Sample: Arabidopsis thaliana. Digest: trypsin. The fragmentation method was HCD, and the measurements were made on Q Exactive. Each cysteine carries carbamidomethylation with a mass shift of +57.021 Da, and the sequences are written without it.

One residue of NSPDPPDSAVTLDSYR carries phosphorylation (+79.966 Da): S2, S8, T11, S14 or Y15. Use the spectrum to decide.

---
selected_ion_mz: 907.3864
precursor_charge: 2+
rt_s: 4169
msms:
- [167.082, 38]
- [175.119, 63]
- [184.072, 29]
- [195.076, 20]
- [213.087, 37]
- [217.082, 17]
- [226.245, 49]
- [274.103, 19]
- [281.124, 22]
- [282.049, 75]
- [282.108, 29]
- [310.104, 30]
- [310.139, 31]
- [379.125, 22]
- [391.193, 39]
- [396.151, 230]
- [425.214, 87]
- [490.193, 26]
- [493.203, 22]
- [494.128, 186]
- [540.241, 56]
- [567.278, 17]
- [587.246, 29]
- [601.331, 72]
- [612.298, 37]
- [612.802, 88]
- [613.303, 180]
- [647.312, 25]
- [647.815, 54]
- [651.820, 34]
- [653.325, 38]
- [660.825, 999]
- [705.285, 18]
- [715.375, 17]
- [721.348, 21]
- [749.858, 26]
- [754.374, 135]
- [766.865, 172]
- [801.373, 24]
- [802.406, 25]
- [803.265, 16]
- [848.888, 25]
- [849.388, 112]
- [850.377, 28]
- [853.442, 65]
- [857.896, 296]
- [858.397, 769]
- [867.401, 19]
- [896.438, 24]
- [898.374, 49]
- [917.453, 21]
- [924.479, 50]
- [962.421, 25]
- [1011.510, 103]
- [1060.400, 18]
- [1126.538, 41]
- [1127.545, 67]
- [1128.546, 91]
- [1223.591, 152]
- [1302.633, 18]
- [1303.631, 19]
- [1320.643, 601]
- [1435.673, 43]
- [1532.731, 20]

The observation of b4 at 494.128, y12++ at 660.825 and y12 at 1320.643 is consistent with S2 and inconsistent with S8. Compatible with b4 at 494.128, y12++ at 660.825 and y12 at 1320.643: S2. Not compatible: T11. The ions b4 at 494.128, y12++ at 660.825 and y12 at 1320.643 fit S2 and not S14. The site is S2, that is, NS[Phospho]PDPPDSAVTLDSYR.

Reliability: 99%
Ions assigned: 175.119 = y1, 184.072 = b2-H3PO4, 213.087 = internal PD, 274.103 = internal DSA, 281.124 = b3-H3PO4, 282.049 = b2, 310.139 = internal PDP, 396.151 = b4-H3PO4, 425.214 = y3, 493.203 = b5-H3PO4, 494.128 = b4, 540.241 = y4, 567.278 = internal PPDSAV, 612.298 = y11++, 651.820 = y12-H2O++, 653.325 = y5, 660.825 = y12++, 705.285 = b7-H3PO4, 754.374 = y6, 766.865 = y14++, 801.373 = y15-H3PO4++, 803.265 = b7, 853.442 = y7, 858.397 = p-H3PO4++, 898.374 = p-H2O++, 924.479 = y8, 962.421 = b10-H3PO4, 1011.510 = y9, 1060.400 = b10, 1126.538 = y10, 1223.591 = y11, 1302.633 = y12-H2O, 1303.631 = y12-H2O 13C, 1320.643 = y12, 1435.673 = y13, 1532.731 = y14